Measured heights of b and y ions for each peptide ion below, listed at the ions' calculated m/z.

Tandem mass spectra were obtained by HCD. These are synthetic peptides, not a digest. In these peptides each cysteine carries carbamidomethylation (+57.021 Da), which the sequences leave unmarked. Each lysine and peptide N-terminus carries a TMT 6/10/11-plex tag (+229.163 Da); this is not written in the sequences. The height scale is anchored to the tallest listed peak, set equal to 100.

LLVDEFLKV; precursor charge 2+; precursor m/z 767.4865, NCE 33
343.254 78 b1
456.338 70 b2
475.344 37 y2
555.407 45 b3
588.428 22 y3
670.434 81 b4
708.947 100 b8^2
735.497 27 y4
799.476 29 b5
864.539 61 y5
946.545 19 b6
979.566 45 y6
1059.629 21 b7
1078.635 37 y7
1191.719 45 y8

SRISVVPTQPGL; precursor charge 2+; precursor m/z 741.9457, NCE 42
132.102 6 y1
189.123 27 y2
286.176 100 y3
317.202 3 b1
436.282 37 b6^2
473.303 13 b2
484.808 23 b7^2
535.332 18 b8^2
586.387 3 b3
599.361 14 b9^2
612.335 1 y6
673.419 10 b4
676.398 1 b11^2
772.488 35 b5
871.556 45 b6
968.609 2 b7
1069.657 17 b8
1197.715 14 b9

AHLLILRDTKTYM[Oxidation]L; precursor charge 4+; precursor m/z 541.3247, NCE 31
132.102 14 y1
219.637 21 b2^2
276.179 33 b3^2
279.137 14 y2
301.207 6 b1
332.721 22 b4^2
389.263 4 b5^2
438.266 91 b2
442.201 1 y3
540.684 35 b10^3
551.350 31 b3
574.366 45 b11^3
581.369 3 b8^2
628.721 100 b12^3
636.845 4 y8^2
664.434 5 b4
677.732 46 b13^3
693.387 24 y9^2
749.929 60 y10^2
806.471 40 y11^2
863.013 3 y12^2